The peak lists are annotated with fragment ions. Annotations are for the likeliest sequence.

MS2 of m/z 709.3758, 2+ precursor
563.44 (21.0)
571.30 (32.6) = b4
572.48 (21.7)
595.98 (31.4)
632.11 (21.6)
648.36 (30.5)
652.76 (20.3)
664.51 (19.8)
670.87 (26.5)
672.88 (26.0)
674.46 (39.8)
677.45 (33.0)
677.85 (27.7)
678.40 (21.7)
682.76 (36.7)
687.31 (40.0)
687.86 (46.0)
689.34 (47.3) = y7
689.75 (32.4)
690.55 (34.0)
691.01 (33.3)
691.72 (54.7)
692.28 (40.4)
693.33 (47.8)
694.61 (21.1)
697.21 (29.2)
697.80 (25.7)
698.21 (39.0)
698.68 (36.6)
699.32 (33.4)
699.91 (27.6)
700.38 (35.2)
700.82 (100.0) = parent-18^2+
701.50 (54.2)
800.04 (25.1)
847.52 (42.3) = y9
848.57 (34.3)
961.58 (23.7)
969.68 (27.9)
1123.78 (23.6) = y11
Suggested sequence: FFYLGTPASLSSK (90%)
Share of listed intensity explained: 18% | Measured neutral mass: 1416.737 Da | Order not shown by the fragments: Y3-L4, G5-T6, P7-K13

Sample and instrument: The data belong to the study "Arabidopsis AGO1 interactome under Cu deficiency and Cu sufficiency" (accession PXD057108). Species sampled: Arabidopsis thaliana. Seedlings grown 12 days on Cu-sufficient or Cu-deficient plates; TST-AGO1 complexes purified on Strep-Tactin XT; short SDS-PAGE, in-gel trypsin digestion, C18 desalting; nanoLC C18 60 min gradient, Orbitrap Fusion positive DDA Top50 with CID ion-trap MS/MS. Experimental condition: strain: Col-0; material: seedlings; time: 12 days growth; extract: Strep-Tactin affinity purification of TST-AGO1 complexes. Proteolysis: trypsin. The instrument was Orbitrap Fusion, and the fragmentation method was CID. Fragment tolerance: 0.5 m/z.